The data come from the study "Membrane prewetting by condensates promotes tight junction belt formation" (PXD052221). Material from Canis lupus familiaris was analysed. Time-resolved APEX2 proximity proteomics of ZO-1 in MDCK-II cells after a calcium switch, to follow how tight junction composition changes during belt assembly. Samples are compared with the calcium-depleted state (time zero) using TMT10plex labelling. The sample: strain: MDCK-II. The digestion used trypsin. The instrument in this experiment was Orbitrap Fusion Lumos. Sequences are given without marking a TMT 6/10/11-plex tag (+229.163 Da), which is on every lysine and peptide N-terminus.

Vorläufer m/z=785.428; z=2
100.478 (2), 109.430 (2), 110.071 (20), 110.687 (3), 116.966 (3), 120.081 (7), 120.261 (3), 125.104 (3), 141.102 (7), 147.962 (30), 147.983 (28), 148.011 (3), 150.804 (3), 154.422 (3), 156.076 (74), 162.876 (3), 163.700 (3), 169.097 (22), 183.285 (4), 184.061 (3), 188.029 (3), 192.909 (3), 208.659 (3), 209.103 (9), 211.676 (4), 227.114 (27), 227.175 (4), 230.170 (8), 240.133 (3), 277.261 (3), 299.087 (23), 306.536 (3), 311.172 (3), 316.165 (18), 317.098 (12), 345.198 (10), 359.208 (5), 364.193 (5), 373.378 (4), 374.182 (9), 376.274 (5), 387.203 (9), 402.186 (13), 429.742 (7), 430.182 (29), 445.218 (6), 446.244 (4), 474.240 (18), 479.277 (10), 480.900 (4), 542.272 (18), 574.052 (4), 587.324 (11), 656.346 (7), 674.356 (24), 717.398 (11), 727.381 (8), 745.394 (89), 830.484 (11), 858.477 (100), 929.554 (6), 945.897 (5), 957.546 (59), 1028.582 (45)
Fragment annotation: [(156.076, "y1"), (227.114, "y2"), (374.182, "y3"), (445.218, "y4"), (542.272, "y5"), (345.198, "b1"), (474.240, "b2"), (587.324, "b3"), (674.356, "b4"), (745.394, "b5"), (858.477, "b6"), (957.546, "b7"), (1028.582, "b8"), (209.103, "y2-H2O"), (656.346, "b4-H2O"), (727.381, "b5-H2O"), (446.244, "a2"), (717.398, "a5"), (830.484, "a6"), (929.554, "a7"), (141.102, "int. AP-CO"), (169.097, "int. AP"), (240.133, "int. APA"), (316.165, "int. PAF"), (387.203, "int. APAF"), (110.071, "imm H"), (120.081, "imm F"), (230.170, "intact tag")]
Candidate peptides:
1. DELSALVAPAFAH (99%)
Formula: C69[13C]4H113N16[15N]O21; Matched intensity: 72%; Bond coverage: 12 of 12; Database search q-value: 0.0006; Protein's organism: Canis lupus; Observed mass: 1568.841 Da; Specificity: one end was not made by the enzyme; Order not shown by the fragments: none